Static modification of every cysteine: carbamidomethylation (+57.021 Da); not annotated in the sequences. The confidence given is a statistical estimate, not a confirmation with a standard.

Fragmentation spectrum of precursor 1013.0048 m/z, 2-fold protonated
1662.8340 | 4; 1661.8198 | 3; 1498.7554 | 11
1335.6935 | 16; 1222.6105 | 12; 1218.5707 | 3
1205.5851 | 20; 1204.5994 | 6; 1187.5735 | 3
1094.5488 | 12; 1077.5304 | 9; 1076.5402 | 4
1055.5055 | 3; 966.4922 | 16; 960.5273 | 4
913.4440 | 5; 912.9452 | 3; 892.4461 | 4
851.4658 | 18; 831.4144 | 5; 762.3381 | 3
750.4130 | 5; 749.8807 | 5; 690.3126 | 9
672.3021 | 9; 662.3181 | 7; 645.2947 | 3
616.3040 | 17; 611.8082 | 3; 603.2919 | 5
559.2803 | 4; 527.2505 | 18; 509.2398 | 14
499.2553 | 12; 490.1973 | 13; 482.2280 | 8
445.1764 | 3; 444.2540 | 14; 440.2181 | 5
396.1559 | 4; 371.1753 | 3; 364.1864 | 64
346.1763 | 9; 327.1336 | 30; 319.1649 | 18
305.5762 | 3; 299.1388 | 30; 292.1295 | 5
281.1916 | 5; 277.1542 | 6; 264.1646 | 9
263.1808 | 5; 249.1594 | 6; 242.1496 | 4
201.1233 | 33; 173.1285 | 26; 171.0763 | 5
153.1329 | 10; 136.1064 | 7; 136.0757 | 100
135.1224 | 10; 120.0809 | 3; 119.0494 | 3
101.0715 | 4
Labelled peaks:
ion	m/z
y(1) +K[Label:13C(6)]	153.13
y(2) +Q	281.19
y(3) +Y	444.25
y(4) +D	559.28
y(5) +G	616.30
y(6) +K[Label:13C(6)]	750.41
y(7) +T	851.47
y(8) +D	966.49
y(9) +Q	1094.55
y(10) +Q	1222.61
y(10)++	611.81
y(11) +I	1335.69
y(12) +Y	1498.76
y(12)++	749.88
y(13) +Y	1661.82
y(13)++	831.41
y(14)++ +Y	912.95
b(2) +SL	201.12
b(3) +Y	364.19
b(4) +Y	527.25
b(5) +Y	690.31
y(1)-H2O	135.12
y(1)-NH3	136.11
y(2)-H2O	263.18
y(2)-NH3	264.16
y(9)-H2O	1076.54
y(9)-NH3	1077.53
y(10)-H2O	1204.60
y(10)-NH3	1205.59
y(10)-NH3++	603.29
b(3)-H2O	346.18
b(4)-H2O	509.24
b(5)-H2O	672.30
b(7)-H2O	913.44
a(2)	173.13
a(4)	499.26
a(5)	662.32
IQ internal	242.15
LY-CO internal	249.16
LY internal	277.15
YQ internal	292.13
YY-CO internal	299.14
YY internal	327.13
LYY internal	440.22
YYY internal	490.20
Q immonium	101.07
Y immonium	136.08
y(13) 13C	1662.83
Interpretation: SLYYYIQQDTK[Label:13C(6)]GDYQK[Label:13C(6)], secure
Modifications: a heavy SILAC label on K11 and a heavy SILAC label on K16
Elemental formula: C80[13C]12H133N21O30
Calculated mass: 2023.9930 Da
Backbone bonds with an ion: 14 of 15
Protein match: Annexin A2 (Anxa2, P07356)
Species: Mus musculus
Precursor neutral mass: 2023.995 Da
Residues whose order the peaks leave open: S1-L2

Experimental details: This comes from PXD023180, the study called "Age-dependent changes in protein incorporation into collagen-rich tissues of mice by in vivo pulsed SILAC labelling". organism=Mus musculus. Bone/cartilage: DTT/IAA, 4 M GuHCl, trypsin; plasma and cryomilled skin: urea/SDS extraction, methanol/chloroform precipitation, trypsin; C18 SPE. Nano-LC (50 cm EASY-Spray, 60 min gradient) on Orbitrap Fusion Lumos or Q Exactive HF. Digestion was done with trypsin. Peptides were fragmented with HCD.